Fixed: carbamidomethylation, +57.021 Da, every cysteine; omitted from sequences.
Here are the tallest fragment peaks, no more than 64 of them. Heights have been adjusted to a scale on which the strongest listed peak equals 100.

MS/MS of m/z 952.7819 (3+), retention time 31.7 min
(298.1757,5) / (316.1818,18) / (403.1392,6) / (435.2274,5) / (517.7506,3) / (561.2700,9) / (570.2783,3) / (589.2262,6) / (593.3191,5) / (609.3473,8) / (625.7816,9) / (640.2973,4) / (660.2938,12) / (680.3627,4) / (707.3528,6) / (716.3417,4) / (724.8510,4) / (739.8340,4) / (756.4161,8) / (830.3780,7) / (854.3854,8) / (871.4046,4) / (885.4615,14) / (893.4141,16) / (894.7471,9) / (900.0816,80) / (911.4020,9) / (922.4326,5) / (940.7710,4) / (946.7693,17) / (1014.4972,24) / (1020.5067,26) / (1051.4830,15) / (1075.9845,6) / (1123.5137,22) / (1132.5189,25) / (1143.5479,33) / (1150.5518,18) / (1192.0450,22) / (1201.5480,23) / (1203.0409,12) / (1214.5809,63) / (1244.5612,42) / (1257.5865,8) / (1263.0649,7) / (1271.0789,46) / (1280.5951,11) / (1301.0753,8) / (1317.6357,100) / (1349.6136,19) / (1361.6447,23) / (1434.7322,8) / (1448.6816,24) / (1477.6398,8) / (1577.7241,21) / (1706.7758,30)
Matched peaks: 298.1757 [y3-H2O]; 316.1818 [y3]; 435.2274 [y4-H2O]; 570.2783 [int(EFRH)]; 609.3473 [y5]; 640.2973 [b12 2+]; 707.3528 [b7]; 716.3417 [y12-NH3 2+]; 724.8510 [y12 2+]; 739.8340 [b14-NH3 2+]; 756.4161 [y6]; 885.4615 [y7]; 900.0816 [y23 3+]; 922.4326 [b9]; 946.7693 [precursor-H2O 3+]; 1014.4972 [y8]; 1051.4830 [b10]; 1123.5137 [y19-H2O 2+]; 1132.5189 [y19 2+]; 1143.5479 [y9]; 1150.5518 [b11]; 1192.0450 [y20-H2O 2+]; 1214.5809 [y10]; 1244.5612 [y21 2+]; 1271.0789 [b22 2+]; 1301.0753 [y22 2+]; 1349.6136 [y23 2+]; 1361.6447 [y11]; 1448.6816 [y12]; 1477.6398 [b14-H2O]; 1577.7241 [y13]; 1706.7758 [y14]
Ranked matches: {"SAPLSHNSQEVEESFAEEEFRHPTV": 0.99}
Mods: none | Precursor error: +8.4 ppm | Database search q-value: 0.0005 | Neutral mass: 2855.324 Da | Termini: one end was not made by the enzyme | Order taken from the database: S1-A2, S5-H6, S8-Q9, R21-H22, P23-V25

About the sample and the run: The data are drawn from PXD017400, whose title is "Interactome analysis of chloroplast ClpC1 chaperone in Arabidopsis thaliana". The specimen is from Arabidopsis thaliana. Sample details: material: rosette leaf, StrepTactin affinity eluate. The peptides come from proteins digested with trypsin. The mass spectrometer was Q Exactive.